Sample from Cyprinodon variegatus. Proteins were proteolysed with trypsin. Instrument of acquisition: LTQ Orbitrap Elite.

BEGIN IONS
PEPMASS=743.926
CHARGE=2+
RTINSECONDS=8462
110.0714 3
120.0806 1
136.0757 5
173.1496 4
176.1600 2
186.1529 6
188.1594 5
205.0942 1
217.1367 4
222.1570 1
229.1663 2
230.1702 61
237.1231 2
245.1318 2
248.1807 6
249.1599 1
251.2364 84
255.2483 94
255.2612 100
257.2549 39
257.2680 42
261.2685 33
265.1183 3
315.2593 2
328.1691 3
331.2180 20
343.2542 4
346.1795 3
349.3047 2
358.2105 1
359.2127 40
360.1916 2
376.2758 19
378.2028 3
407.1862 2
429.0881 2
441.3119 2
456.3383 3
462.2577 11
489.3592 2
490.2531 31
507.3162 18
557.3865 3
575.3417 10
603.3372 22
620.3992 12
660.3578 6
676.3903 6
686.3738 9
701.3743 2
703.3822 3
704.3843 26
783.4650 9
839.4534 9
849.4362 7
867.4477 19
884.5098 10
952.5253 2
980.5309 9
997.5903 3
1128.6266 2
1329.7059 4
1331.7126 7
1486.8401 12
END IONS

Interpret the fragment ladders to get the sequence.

The precursor ion (m/z 743.926, charge 2+) has a neutral mass of 1485.837 Da.

y ladder from the C-terminus, baseline water + proton = 19.018:
y1 376.2758: +357.2580 = K(+229.16)
y2 507.3162: +131.0404 = M
y3 620.3992: +113.0830 = L/I
y4 783.4650: +163.0658 = Y
y5 884.5098: +101.0448 = T
y6 997.5903: +113.0805 = L/I
y7 1128.6266: +131.0363 = M
Spacing between the final y ion and MH+: 358.22 = E with the terminal +229.16

Stepping through the b ions from the N-terminus, beginning from a proton (1.007):
b1 359.2127: +358.2054 = E with the terminal +229.16
b2 490.2531: +131.0404 = M
b3 603.3372: +113.0841 = L/I
b4 704.3843: +101.0471 = T
b5 867.4477: +163.0634 = Y
b6 980.5309: +113.0832 = L/I
Mass difference, last b ion to MH+ minus H2O: 488.30 = a gap that fits K(+229.16) + M (order open)

The matching sequence is [+229.1629]-EMLTYIMK[+229.1629], which has a calculated mass of 1485.834 Da. The ladders do not distinguish L from I.

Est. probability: 99%
Fragment assignments:
ion	m/z
immonium Y	136.0757
intact tag	230.1702
internal-MLT-18	328.1691
a1	331.2180
internal-MLT	346.1795
b1	359.2127
internal-LTY-18	360.1916
y1	376.2758
internal-LTY	378.2028
a2	462.2577
b2	490.2531
y2	507.3162
a3	575.3417
b3	603.3372
y3	620.3992
a4	676.3903
b4-18	686.3738
b4	704.3843
y4	783.4650
a5	839.4534
b5-18	849.4362
b5	867.4477
y5	884.5098
b6	980.5309
y6	997.5903
y7	1128.6266
parent	1486.8401